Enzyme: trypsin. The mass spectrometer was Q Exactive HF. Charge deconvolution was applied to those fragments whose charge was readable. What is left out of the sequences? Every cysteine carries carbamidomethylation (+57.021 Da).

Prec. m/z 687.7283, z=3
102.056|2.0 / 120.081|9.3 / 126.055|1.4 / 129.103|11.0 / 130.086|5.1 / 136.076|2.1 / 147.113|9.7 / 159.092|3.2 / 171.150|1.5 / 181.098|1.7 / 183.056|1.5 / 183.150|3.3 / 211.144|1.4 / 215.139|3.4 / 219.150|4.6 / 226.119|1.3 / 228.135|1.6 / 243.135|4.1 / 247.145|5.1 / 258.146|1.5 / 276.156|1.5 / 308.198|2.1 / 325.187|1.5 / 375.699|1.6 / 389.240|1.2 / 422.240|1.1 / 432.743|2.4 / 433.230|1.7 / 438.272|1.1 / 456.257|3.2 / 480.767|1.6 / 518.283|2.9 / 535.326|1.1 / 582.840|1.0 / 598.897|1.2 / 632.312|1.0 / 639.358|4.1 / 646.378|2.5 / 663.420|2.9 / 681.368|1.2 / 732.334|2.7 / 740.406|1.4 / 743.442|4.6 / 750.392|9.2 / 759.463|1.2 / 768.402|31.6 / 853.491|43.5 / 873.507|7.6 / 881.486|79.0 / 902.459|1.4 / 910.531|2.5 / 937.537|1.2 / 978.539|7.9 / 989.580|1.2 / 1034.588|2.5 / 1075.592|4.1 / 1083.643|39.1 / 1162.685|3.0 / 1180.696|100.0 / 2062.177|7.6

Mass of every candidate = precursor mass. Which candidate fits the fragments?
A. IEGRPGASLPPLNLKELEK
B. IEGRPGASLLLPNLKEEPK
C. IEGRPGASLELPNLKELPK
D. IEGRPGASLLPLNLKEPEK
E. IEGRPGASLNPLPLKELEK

A - IEGRPGASLPPLNLKELEK.

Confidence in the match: very high
Fragment matches: 102.056 -> imm(E); 129.103 -> y1-18; 130.086 -> y1-17; 147.113 -> y1; 183.150 -> internal-LP-28; 211.144 -> internal-LP; 215.139 -> a2; 226.119 -> internal-PGA; 228.135 -> internal-LN; 243.135 -> b2; 258.146 -> y2-18; 276.156 -> y2; 308.198 -> internal-LPP; 325.187 -> internal-PLN; 375.699 -> b8-18^2; 389.240 -> y3; 422.240 -> internal-PPLN; 438.272 -> internal-PLNL; 456.257 -> b4; 480.767 -> b10-18^2; 518.283 -> y4; 535.326 -> internal-PPLNL; 646.378 -> y5; 663.420 -> internal-PPLNLK; 681.368 -> b7; 740.406 -> a8; 750.392 -> b8-18; 759.463 -> y6; 768.402 -> b8; 853.491 -> a9; 873.507 -> y7; 881.486 -> b9; 978.539 -> b10; 1075.592 -> b11; 1083.643 -> y9; 1162.685 -> y10-18; 1180.696 -> y10